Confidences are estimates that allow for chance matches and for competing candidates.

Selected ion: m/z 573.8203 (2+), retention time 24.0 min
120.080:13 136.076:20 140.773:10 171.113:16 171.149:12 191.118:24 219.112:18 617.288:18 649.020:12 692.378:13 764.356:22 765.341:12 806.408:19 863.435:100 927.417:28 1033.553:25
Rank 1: IGIGGGSICITR
Confidence in the match: 90%
Formula: C48H87N15O15S
Monoisotopic mass: 1145.6227 Da
Precursor mass error: +2.9 ppm
Bonds covered: 5 of 11
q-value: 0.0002
Species: Eubacterium maltosivorans
Order not fixed by the main ion series: S7-R12
Peaks accounted for: {"692.378": "y6", "806.408": "y8", "863.435": "y9", "1033.553": "y11", "171.113": "b2"}

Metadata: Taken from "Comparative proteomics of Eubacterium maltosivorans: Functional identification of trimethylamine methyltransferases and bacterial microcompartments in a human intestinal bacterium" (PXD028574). Sample: Eubacterium maltosivorans. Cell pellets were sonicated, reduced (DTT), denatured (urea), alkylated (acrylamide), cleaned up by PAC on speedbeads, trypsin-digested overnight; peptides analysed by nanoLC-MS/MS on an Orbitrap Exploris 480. Experimental condition: material: cells; medium: basal medium with 2.5 g/L peptone and 2.5 g/L yeast extract; time: late exponential phase. The peptides result from digestion with trypsin. The fragmentation method was HCD, and the measurements were made on Orbitrap Exploris 480.